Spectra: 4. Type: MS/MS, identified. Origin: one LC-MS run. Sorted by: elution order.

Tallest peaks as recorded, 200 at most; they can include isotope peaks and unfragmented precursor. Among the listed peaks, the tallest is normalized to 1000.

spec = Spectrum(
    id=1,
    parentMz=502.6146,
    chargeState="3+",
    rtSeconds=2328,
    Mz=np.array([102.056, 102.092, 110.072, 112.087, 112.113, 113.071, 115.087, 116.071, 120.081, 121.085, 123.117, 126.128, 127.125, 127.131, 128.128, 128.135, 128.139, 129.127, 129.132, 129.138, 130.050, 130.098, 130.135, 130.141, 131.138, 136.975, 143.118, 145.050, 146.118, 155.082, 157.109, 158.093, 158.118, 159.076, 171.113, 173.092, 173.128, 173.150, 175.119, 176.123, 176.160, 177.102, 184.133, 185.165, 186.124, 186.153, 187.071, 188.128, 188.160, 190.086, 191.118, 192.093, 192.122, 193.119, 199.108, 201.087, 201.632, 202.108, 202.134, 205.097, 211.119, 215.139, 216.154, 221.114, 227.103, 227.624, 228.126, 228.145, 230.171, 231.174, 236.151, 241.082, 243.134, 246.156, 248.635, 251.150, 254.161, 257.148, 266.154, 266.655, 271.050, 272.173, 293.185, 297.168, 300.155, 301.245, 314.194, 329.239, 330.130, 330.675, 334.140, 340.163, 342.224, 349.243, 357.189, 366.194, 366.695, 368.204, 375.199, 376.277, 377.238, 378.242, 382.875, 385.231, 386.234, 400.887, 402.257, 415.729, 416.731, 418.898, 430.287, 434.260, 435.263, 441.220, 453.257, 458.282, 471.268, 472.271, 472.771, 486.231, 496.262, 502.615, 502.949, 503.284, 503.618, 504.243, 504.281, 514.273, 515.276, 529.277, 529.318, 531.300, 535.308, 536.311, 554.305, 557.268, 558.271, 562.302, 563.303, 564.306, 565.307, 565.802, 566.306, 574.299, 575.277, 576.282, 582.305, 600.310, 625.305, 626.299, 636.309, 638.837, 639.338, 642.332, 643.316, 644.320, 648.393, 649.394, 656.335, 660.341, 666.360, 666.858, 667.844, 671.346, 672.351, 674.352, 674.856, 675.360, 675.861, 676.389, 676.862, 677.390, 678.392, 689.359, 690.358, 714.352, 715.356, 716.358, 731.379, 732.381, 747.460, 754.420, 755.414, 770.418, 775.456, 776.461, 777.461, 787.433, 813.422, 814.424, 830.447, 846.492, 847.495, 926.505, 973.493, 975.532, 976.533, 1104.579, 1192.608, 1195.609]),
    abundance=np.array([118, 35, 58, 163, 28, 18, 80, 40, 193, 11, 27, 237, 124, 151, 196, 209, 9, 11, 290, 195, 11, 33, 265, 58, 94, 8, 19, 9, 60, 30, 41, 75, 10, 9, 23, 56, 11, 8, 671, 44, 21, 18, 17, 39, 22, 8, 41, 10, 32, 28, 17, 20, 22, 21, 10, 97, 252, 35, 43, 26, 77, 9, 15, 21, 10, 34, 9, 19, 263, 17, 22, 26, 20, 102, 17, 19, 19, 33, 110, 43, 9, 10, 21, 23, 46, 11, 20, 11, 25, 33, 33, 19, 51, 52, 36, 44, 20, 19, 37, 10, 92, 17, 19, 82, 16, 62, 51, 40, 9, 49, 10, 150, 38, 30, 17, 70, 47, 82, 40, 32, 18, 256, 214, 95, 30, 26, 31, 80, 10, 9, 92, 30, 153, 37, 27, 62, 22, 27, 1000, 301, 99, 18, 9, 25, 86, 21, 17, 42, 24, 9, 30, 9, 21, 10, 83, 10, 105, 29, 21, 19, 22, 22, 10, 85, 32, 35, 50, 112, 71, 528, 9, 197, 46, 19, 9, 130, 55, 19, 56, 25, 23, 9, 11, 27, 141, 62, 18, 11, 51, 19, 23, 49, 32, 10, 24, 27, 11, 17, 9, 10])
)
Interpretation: [TMT6plex]-FGELVAEEARR [0.99]
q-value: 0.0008; Protein's organism: Mus musculus
Peak assignments:
ion	m/z
y1 +R	175.119
y3 +AR	402.257
y3++	201.632
y4 +E	531.300
y4++	266.154
y5 +E	660.341
y5++	330.675
y6 +A	731.379
y6++	366.194
y7 +V	830.447
y7++	415.729
y8++ +L	472.271
b1 +[TMT6plex]-F	377.238
b2 +G	434.260
b3 +E	563.303
b4 +L	676.389
b5 +V	775.456
b6 +A	846.492
b7 +E	975.532
b8 +E	1104.579
b10++ +AR	666.360
y1-H2O	157.109
y1-NH3	158.093
y2-NH3	314.194
y3-NH3	385.231
y3-NH3++	193.119
y4-NH3	514.273
y4-H2O++	257.148
y5-H2O	642.332
y5-NH3	643.316
y6-NH3	714.352
y6-H2O++	357.189
y7-NH3	813.422
y8-NH3	926.505
a1	349.243
a3	535.308
a4	648.393
a5	747.460
precursor+++	502.615
internal VA-CO	143.118
internal GE-CO	159.076
internal VA	171.113
internal AE-CO	173.092
internal GE	187.071
internal AE	201.087
internal EL-CO	215.139
internal AR	228.145
internal EL	243.134
internal GEL	300.155
internal AEE	330.130
internal EEAR	486.231
E immonium	102.056
R-NH3 immonium	112.087
F immonium	120.081
cleaved tag	230.171
reporter	126.128
reporter	127.125
reporter	127.131
reporter	128.128
reporter	128.135
reporter	128.139
reporter	129.127
reporter	129.132
reporter	129.138
reporter	130.135
reporter	130.141
reporter	131.138
F immonium 13C	121.085
y1 13C	176.123
y3++ 13C	202.134
cleaved tag 13C	231.174
y4++ 13C	266.655
y6++ 13C	366.695
b1 13C	378.242
y3-NH3 13C	386.234
b2 13C	435.263
y8++ 13C	472.771
precursor+++ 13C	502.949
precursor+++ 13C2	503.284
precursor+++ 13C3	503.618
y4-NH3 13C	515.276
a3 13C	536.311
b3 13C	564.306
b3 13C2	565.307
b3 13C3	566.306
y5-NH3 13C	644.320
a4 13C	649.394
b10++ 13C	666.858
b4 13C	677.390
b4 13C2	678.392
y6-NH3 13C	715.356
y6-NH3 13C2	716.358
y6 13C	732.381
b5 13C	776.461
b5 13C2	777.461
y7-NH3 13C	814.424
b6 13C	847.495
b7 13C	976.533

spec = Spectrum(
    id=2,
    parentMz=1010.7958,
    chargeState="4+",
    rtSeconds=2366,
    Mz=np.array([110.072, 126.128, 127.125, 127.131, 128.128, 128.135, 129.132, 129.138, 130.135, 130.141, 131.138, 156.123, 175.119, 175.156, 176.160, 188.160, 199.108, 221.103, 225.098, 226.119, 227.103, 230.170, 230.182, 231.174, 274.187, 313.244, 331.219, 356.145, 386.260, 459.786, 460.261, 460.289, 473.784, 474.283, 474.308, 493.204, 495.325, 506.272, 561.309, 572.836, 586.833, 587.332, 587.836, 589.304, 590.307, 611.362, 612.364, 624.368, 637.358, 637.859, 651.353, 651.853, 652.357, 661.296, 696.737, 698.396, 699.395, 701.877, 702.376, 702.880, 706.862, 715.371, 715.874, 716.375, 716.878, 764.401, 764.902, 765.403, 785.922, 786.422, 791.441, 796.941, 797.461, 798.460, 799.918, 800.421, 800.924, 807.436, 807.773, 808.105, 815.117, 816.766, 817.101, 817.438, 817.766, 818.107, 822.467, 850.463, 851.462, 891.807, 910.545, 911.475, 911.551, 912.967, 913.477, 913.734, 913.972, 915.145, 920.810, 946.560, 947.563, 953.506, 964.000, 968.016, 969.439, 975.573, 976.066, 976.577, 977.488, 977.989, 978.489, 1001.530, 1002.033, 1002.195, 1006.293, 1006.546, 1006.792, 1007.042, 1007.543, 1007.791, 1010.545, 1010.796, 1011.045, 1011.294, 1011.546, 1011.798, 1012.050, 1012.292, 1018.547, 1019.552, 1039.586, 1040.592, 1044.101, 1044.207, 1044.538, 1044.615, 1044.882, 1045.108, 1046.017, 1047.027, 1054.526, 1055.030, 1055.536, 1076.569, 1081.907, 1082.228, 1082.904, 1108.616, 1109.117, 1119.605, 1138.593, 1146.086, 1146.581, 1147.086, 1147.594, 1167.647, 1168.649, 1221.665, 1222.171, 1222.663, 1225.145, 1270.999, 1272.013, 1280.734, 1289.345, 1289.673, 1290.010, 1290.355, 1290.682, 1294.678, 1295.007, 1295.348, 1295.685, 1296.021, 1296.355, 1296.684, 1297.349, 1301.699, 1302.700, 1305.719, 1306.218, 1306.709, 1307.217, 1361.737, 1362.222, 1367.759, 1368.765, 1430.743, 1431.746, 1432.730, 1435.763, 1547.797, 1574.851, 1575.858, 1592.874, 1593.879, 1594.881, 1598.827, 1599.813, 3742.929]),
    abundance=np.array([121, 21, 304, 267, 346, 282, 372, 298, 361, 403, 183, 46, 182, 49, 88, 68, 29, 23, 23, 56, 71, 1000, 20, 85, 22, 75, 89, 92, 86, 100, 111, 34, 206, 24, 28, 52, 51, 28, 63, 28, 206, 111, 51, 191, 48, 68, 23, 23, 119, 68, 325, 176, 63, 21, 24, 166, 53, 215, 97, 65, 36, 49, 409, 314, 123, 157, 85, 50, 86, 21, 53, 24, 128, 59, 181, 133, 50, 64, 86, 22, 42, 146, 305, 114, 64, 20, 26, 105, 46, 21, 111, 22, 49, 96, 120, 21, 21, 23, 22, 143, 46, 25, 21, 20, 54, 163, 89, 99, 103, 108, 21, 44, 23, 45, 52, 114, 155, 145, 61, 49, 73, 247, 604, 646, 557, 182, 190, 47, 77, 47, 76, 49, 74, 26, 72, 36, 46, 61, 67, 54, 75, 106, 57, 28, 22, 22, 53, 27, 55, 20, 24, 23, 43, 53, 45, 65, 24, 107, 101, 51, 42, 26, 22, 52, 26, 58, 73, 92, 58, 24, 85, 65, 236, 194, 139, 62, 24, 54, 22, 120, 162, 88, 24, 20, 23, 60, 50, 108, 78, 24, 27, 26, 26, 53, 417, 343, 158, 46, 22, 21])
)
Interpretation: [TMT6plex]-TEEK[TMT6plex]PEEEPAPEEHK[TMT6plex]PQSLQELVSHTVVR [0.99]
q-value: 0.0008; Protein's organism: Mus musculus
Peak assignments:
ion	m/z
y1 +R	175.119
y2 +V	274.187
y4 +TV	474.308
y5 +H	611.362
y6 +S	698.396
y7 +V	797.461
y8 +L	910.545
y9 +E	1039.586
y10 +Q	1167.647
y11 +L	1280.734
y12 +S	1367.759
y14 +PQ	1592.874
y14++	796.941
y15++ +K[TMT6plex]	975.573
y16++ +H	1044.101
y17++ +E	1108.616
y19++ +PE	1221.665
y21++ +PA	1305.719
y25++	1547.797
b1 +[TMT6plex]-T	331.219
b2 +E	460.261
b3 +E	589.304
b4 +K[TMT6plex]	946.560
b4++	473.784
b6++ +PE	586.833
b7 +E	1301.699
b7++	651.353
b8 +E	1430.743
b8++	715.874
b9++ +P	764.401
b10 +A	1598.827
b10++	799.918
b12++ +PE	912.967
b13++ +E	977.488
b14++ +H	1046.017
b15+++ +K[TMT6plex]	816.766
b17+++ +PQ	891.807
b18+++ +S	920.810
b21+++ +LQE	1044.207
b22+++ +L	1081.907
b28+++	1289.345
y14-H2O	1574.851
y14-NH3	1575.858
b8-H2O++	706.862
a3	561.309
precursor-H2O++++	1006.293
precursor-NH3++++	1006.546
precursor++++	1010.796
internal PE-CO	199.108
internal SH	225.098
internal PQ	226.119
internal PE	227.103
internal PEE	356.145
internal PEEH	493.204
internal HK[TMT6plex]	495.325
internal EHK[TMT6plex]	624.368
internal PAPEEH	661.296
internal PEEHK[TMT6plex]	850.463
H immonium	110.072
cleaved tag	230.170
reporter	126.128
reporter	127.125
reporter	127.131
reporter	128.128
reporter	128.135
reporter	129.132
reporter	129.138
reporter	130.135
reporter	130.141
reporter	131.138
cleaved tag 13C	231.174
b4++ 13C	474.283
b6++ 13C	587.332
b6++ 13C2	587.836
b3 13C	590.307
y5 13C	612.364
b7++ 13C	651.853
b7++ 13C2	652.357
y6 13C	699.395
b8++ 13C	716.375
b8++ 13C2	716.878
b9++ 13C	764.902
b9++ 13C2	765.403
y7 13C	798.460
b10++ 13C	800.421
b10++ 13C2	800.924
b15+++ 13C	817.101
b15+++ 13C2	817.438
b15+++ 13C3	817.766
internal PEEHK[TMT6plex] 13C	851.462
y8 13C	911.551
b12++ 13C	913.477
b12++ 13C2	913.972
b4 13C	947.563
y15++ 13C	976.066
b13++ 13C	977.989
b13++ 13C2	978.489
precursor-NH3++++ 13C	1006.792
precursor-NH3++++ 13C2	1007.042
precursor++++ 13C	1011.045
precursor++++ 13C2	1011.294
precursor++++ 13C3	1011.546
y9 13C	1040.592
b21+++ 13C	1044.538
y17++ 13C	1109.117
y10 13C	1168.649
y19++ 13C	1222.171
y19++ 13C2	1222.663
b28+++ 13C	1289.673
b28+++ 13C2	1290.010
b28+++ 13C3	1290.355
b7 13C	1302.700
y21++ 13C	1306.218
y21++ 13C2	1306.709
y21++ 13C3	1307.217
y12 13C	1368.765
b8 13C	1431.746
y14 13C	1593.879
y14 13C2	1594.881

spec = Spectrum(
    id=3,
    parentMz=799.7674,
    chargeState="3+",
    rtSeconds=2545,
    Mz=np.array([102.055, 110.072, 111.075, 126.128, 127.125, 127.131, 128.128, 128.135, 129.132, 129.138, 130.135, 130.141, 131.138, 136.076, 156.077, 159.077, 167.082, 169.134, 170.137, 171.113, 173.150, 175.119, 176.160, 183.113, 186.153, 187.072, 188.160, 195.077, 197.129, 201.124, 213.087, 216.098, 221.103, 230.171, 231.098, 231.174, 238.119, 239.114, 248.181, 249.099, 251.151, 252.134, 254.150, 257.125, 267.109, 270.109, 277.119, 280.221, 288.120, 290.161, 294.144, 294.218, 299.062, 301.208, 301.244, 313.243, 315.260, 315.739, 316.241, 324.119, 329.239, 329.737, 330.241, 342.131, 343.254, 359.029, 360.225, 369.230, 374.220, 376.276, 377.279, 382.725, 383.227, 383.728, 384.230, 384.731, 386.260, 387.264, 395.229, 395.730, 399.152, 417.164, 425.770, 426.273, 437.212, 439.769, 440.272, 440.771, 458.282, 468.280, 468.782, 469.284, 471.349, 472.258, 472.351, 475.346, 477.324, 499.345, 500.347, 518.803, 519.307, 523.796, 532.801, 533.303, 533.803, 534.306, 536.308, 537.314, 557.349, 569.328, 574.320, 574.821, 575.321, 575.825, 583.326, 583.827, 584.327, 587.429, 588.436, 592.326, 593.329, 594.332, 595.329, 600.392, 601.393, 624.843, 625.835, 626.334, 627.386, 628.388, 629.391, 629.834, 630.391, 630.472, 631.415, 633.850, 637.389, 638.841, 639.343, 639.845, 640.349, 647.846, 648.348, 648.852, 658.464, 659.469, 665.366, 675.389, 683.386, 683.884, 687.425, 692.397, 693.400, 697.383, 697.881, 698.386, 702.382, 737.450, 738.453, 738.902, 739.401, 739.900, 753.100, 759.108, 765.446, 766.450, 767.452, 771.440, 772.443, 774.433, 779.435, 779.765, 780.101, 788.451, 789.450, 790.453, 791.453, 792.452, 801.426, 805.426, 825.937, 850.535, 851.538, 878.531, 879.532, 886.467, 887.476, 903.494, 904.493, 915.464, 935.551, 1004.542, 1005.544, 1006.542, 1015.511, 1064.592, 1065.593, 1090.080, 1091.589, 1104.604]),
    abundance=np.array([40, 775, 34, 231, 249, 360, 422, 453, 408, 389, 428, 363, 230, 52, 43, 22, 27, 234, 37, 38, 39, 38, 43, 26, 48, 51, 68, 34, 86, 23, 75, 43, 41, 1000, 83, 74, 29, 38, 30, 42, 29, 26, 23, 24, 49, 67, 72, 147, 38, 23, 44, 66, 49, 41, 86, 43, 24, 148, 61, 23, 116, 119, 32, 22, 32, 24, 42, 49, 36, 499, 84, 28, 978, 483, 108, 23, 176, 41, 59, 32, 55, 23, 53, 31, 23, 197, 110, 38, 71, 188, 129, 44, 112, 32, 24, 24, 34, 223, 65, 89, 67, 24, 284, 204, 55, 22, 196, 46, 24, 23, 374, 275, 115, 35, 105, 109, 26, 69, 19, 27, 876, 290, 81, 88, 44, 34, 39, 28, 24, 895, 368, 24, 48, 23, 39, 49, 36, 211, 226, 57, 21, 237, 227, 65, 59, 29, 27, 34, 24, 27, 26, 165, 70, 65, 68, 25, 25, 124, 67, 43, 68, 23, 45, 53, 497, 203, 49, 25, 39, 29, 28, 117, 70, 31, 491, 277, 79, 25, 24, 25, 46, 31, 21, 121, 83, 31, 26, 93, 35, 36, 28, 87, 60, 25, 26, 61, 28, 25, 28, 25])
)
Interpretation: [TMT6plex]-VGIEHIGETEVTNPVGC[Carbamidomethyl]K[TMT6plex] [0.99]
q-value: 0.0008; Protein's organism: Mus musculus
Peak assignments:
ion	m/z
y1 +K[TMT6plex]	376.276
y2 +C[Carbamidomethyl]	536.308
y3 +G	593.329
y4 +V	692.397
y5 +P	789.450
y5++	395.229
y6 +N	903.494
y7 +T	1004.542
b1 +[TMT6plex]-V	329.239
b2 +G	386.260
b3 +I	499.345
b4 +E	628.388
b5 +H	765.446
b5++	383.227
b6 +I	878.531
b6++	439.769
b7 +G	935.551
b7++	468.280
b8 +E	1064.592
b8++	532.801
b9++ +T	583.326
b10++ +E	647.846
b11++ +V	697.383
y3-H2O	575.321
y6-NH3	886.467
b5-H2O++	374.220
b8-H2O++	523.796
b9-H2O++	574.320
b10-H2O++	638.841
b12-H2O++	738.902
a1	301.244
a3	471.349
a4	600.392
a5	737.450
a6	850.535
internal GE-CO	159.077
internal PV-CO	169.134
internal GI	171.113
internal VT-H2O	183.113
internal GE	187.072
internal PV	197.129
internal VT	201.124
internal ET-H2O	213.087
internal TN	216.098
internal ET	231.098
internal EH-CO	239.114
internal EH-H2O	249.099
internal HI	251.151
internal PVG	254.150
internal EH	267.109
internal GET-H2O	270.109
internal GET	288.120
internal GETE	417.164
internal GIEH	437.212
E immonium	102.055
H immonium	110.072
cleaved tag	230.171
reporter	126.128
reporter	127.125
reporter	127.131
reporter	128.128
reporter	128.135
reporter	129.132
reporter	129.138
reporter	130.135
reporter	130.141
reporter	131.138
H immonium 13C	111.075
internal PV-CO 13C	170.137
cleaved tag 13C	231.174
b1 13C	330.241
y1 13C	377.279
b5++ 13C	383.728
b5++ 13C2	384.230
b5++ 13C3	384.731
b2 13C	387.264
y5++ 13C	395.730
b6++ 13C	440.272
b6++ 13C2	440.771
b7++ 13C	468.782
b7++ 13C2	469.284
a3 13C	472.351
b3 13C	500.347
b8++ 13C	533.303
b8++ 13C2	533.803
b8++ 13C3	534.306
y2 13C	537.314
b9-H2O++ 13C	574.821
b9++ 13C	583.827
b9++ 13C2	584.327
y3 13C	594.332
a4 13C	601.393
b4 13C	629.391
b4 13C2	630.391
b10-H2O++ 13C	639.343
b10-H2O++ 13C2	639.845
b10-H2O++ 13C3	640.349
b10++ 13C	648.348
b10++ 13C2	648.852
y4 13C	693.400
b11++ 13C	697.881
b11++ 13C2	698.386
a5 13C	738.453
b12-H2O++ 13C	739.401
b12-H2O++ 13C2	739.900
b5 13C	766.450
b5 13C2	767.452
y5 13C	790.453
y5 13C2	791.453
y5 13C3	792.452
a6 13C	851.538
b6 13C	879.532
y6-NH3 13C	887.476
y6 13C	904.493
y7 13C	1005.544
y7 13C2	1006.542
b8 13C	1065.593

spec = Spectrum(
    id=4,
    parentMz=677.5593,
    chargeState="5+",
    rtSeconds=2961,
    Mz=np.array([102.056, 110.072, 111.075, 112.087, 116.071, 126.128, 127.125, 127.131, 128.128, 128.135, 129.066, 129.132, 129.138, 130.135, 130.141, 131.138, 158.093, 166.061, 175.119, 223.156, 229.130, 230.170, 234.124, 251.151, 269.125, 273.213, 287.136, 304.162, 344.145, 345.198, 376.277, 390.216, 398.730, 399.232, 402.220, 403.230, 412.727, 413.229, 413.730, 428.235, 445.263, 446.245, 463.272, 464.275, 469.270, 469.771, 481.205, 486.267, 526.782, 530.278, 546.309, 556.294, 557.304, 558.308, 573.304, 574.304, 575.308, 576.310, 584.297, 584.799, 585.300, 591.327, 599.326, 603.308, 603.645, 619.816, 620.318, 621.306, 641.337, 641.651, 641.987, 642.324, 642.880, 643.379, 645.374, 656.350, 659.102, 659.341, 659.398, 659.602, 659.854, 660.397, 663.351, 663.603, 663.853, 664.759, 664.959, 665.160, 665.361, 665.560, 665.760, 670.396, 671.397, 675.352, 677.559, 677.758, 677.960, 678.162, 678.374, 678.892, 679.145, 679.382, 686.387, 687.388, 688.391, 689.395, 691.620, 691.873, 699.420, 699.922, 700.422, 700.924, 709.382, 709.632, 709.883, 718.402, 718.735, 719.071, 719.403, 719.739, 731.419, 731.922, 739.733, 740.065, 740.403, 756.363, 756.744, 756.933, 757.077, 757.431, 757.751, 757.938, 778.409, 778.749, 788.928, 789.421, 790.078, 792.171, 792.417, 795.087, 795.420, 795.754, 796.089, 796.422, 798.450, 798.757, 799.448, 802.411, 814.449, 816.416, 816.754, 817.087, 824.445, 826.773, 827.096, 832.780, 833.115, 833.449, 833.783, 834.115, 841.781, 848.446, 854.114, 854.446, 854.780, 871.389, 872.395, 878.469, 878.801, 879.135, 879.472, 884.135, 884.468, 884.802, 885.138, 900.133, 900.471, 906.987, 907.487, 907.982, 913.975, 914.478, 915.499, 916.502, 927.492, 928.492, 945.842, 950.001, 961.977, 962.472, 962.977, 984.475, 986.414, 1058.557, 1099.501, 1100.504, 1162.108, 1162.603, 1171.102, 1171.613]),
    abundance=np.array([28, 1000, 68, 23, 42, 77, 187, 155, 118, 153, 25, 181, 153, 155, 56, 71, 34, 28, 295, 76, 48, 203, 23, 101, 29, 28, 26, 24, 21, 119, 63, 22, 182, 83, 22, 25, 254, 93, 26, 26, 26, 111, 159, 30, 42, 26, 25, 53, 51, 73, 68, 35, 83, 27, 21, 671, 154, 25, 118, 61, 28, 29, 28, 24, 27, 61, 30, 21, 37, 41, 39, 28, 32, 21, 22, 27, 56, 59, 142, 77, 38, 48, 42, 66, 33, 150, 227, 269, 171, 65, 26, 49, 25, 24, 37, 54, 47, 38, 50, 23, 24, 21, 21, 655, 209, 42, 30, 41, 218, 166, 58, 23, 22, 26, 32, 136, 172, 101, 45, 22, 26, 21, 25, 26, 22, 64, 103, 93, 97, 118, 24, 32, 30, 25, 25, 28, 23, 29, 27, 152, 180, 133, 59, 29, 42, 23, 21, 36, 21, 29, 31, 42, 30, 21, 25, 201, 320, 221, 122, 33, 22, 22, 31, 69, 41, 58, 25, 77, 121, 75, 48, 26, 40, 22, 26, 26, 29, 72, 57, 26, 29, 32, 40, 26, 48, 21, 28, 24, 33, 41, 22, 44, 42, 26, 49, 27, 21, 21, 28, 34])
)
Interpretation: [TMT6plex]-DTQLHLDDALRGQDDLK[TMT6plex]EQLAM[Oxidation]VER [0.98]
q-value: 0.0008; Protein's organism: Mus musculus
Peak assignments:
ion	m/z
y1 +R	175.119
y2 +E	304.162
y3 +V	403.230
y5 +AM[Oxidation]	621.306
y10++	731.419
y11++ +D	788.928
y17+++	739.733
y19+++ +DD	816.416
y20+++ +L	854.114
b1 +[TMT6plex]-D	345.198
b2 +T	446.245
b3 +Q	574.304
b4 +L	687.388
b5 +H	824.445
b5++	412.727
b6++ +L	469.270
b7++ +D	526.782
b8++ +D	584.297
b9++ +A	619.816
b14+++	603.308
b15++ +D	961.977
b15+++	641.651
b19+++	884.135
y1-NH3	158.093
y2-NH3	287.136
y4-CH4SO	486.267
y5-CH4SO	557.304
y7-CH4SO	798.450
y8-CH4SO	927.492
y10-CH4SO++	699.420
y11-CH4SO++	756.933
b2-H2O	428.235
b3-H2O	556.294
a3	546.309
a4	659.398
precursor-CH4SO^5	664.759
precursor^5	677.559
internal LH-CO	223.156
internal LH	251.151
internal LDD	344.145
internal HLDD	481.205
E immonium	102.056
H immonium	110.072
R-NH3 immonium	112.087
cleaved tag	230.170
reporter	126.128
reporter	127.125
reporter	127.131
reporter	128.128
reporter	128.135
reporter	129.132
reporter	129.138
reporter	130.135
reporter	130.141
reporter	131.138
H immonium 13C	111.075
b5++ 13C	413.229
b5++ 13C2	413.730
b6++ 13C	469.771
y5-CH4SO 13C	558.308
b3 13C	575.308
b3 13C2	576.310
b8++ 13C	584.799
b8++ 13C2	585.300
b14+++ 13C	603.645
b9++ 13C	620.318
b15+++ 13C	641.987
b15+++ 13C2	642.324
a4 13C	660.397
precursor-CH4SO^5 13C	664.959
precursor-CH4SO^5 13C2	665.160
precursor-CH4SO^5 13C3	665.361
precursor^5 13C	677.758
precursor^5 13C2	677.960
precursor^5 13C3	678.162
b4 13C	688.391
b4 13C2	689.395
y10-CH4SO++ 13C	699.922
y10-CH4SO++ 13C2	700.422
y10-CH4SO++ 13C3	700.924
y10++ 13C	731.922
y17+++ 13C	740.065
y17+++ 13C2	740.403
y11-CH4SO++ 13C	757.431
y11-CH4SO++ 13C2	757.938
y7-CH4SO 13C	799.448
y19+++ 13C	816.754
y19+++ 13C2	817.087
y20+++ 13C	854.446
y20+++ 13C2	854.780
b19+++ 13C	884.468
b19+++ 13C2	884.802
b19+++ 13C3	885.138
y8-CH4SO 13C	928.492
b15++ 13C	962.472
b15++ 13C2	962.977

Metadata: Source organism: Mus musculus. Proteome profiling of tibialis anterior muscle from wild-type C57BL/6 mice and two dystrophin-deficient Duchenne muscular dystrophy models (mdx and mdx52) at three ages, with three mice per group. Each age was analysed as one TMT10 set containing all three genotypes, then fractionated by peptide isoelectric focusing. Sample conditions: strain: C57BL/6 background; material: tibialis anterior muscle; health: mixed: healthy and Duchenne muscular dystrophy models; time: 16 weeks of age; multiplexed genotypes: wild type, mdx, mdx52 (3 mice each); fraction: IEF fraction 64. The digestion used trypsin. Note that the data were acquired on Q Exactive with HCD fragmentation.